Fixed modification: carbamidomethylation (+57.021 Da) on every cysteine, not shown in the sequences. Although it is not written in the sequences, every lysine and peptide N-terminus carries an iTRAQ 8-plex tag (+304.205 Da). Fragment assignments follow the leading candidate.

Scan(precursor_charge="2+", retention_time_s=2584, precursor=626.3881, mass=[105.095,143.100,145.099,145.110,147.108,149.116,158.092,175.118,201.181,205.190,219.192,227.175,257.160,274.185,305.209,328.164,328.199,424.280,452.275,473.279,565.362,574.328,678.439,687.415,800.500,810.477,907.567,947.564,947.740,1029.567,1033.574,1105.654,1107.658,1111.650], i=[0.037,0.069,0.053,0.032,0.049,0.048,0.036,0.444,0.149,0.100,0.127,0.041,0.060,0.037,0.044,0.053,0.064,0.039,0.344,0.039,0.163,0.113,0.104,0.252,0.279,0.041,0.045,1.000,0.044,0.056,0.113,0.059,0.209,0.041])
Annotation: 158.092: y_1-NH3, 175.118: y_1, 227.175: LL internal, 257.160: y_2-NH3, 274.185: y_2, 305.209: whole tag, 328.199: y_3-NH3, 424.280: a_1, 452.275: b_1, 473.279: y_4, 565.362: b_2, 574.328: y_5, 678.439: b_3, 687.415: y_6, 800.500: y_7, 907.567: b_5
Likeliest peptide: FLLTQAVR, high, 99%
Intensity explained: 48% | Bond coverage: 7 of 7 | Observed mass: 1250.762 Da | Termini: one end was not made by the enzyme | Order taken from the database: none

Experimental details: Protein cleavage by trypsin. Instrument | Q Exactive.